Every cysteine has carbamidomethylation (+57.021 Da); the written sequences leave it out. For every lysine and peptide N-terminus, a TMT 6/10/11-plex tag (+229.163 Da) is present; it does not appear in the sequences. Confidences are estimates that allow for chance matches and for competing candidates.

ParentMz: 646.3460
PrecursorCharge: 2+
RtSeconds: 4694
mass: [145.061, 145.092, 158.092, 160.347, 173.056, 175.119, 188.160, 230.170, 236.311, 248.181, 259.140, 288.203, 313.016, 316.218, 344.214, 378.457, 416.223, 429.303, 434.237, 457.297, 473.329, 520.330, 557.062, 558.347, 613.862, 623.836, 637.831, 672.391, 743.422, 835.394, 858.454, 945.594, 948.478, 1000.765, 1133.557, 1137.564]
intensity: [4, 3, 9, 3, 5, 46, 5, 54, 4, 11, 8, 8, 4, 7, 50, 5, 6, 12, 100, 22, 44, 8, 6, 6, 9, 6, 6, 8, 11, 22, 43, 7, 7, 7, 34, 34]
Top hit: NITNADSATR
P(correct): 99%
Intensity explained: 67%
Cleavages seen: 7 of 9
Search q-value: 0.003
Cleavage: one end was not made by the enzyme
Order not fixed by the main ion series: S7-T9
Labelled peaks: y4 (434.237); whole tag (230.170); b1 (344.214); y1 (175.119); b6 (858.454); y8 (835.394); b2 (457.297); a2 (429.303); b5 (743.422); y1-NH3 (158.092); y2-NH3 (259.140); b4 (672.391); y9 (948.478); a1 (316.218); precursor-NH3++ (637.831); b3 (558.347); y4-H2O (416.223)

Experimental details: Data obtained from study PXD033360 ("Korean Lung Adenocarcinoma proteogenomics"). Sample: Homo sapiens. Sample conditions: material: lung tissue; clinical group: never-smoker lung adenocarcinoma without EGFR or ALK alteration; extract: tryptic peptides, high-pH reversed-phase fraction, global proteome; fraction: 4. Digestion protease: trypsin. The measurements used Q Exactive as the mass spectrometer and HCD for fragmentation.